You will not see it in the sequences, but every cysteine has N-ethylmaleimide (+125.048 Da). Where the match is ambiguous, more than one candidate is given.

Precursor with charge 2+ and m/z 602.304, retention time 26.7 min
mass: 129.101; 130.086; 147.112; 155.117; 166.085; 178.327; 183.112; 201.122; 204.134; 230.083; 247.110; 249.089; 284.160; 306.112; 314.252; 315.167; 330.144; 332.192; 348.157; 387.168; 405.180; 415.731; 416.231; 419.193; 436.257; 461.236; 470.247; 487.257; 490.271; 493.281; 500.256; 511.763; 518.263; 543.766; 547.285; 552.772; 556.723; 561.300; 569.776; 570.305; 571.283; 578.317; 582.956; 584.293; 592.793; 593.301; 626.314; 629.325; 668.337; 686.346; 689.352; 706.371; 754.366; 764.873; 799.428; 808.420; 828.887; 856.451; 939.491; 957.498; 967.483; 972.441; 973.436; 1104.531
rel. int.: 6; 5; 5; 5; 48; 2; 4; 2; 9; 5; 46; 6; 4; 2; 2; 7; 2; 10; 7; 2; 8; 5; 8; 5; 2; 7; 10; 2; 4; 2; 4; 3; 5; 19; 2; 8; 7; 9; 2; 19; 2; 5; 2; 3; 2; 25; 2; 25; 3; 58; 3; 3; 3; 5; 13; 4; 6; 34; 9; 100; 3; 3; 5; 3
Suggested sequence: VM[+15.9949]TGLGPAEQGK 0.99
Explained intensity: 75%; Backbone bonds with an ion: 10 of 11; Observed mass: 1202.593 Da
Peak annotations: {"129.101": "y1-H2O", "130.086": "y1-NH3", "147.112": "y1", "183.112": "b2-CH4SO", "204.134": "y2", "247.110": "b2", "249.089": "internal-M[+15.9949]T", "284.160": "b3-CH4SO", "306.112": "internal-M[+15.9949]TG", "315.167": "y6^2", "330.144": "b3-H2O", "332.192": "y3", "348.157": "b3", "387.168": "b4-H2O", "405.180": "b4", "419.193": "internal-M[+15.9949]TGL", "461.236": "y4", "470.247": "y10-H2O^2", "490.271": "a5", "500.256": "b5-H2O", "518.263": "b5", "543.766": "y11-H2O^2", "552.772": "y11^2", "570.305": "precursor-CH4SO^2", "593.301": "precursor-H2O^2", "629.325": "y6", "668.337": "y7-H2O", "686.346": "y7", "799.428": "y8", "808.420": "b9-CH4SO", "856.451": "y9", "939.491": "y10-H2O", "957.498": "y10", "1104.531": "y11"}

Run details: Species listed for the study: Yarrowia lipolytica and Rhodotorula toruloides. Experimental condition: strain: IFO0880; material: cells; method: label-free data-dependent acquisition, Orbitrap Fusion Lumos. Digestion of the proteins employed trypsin. Note that fragmentation was by HCD.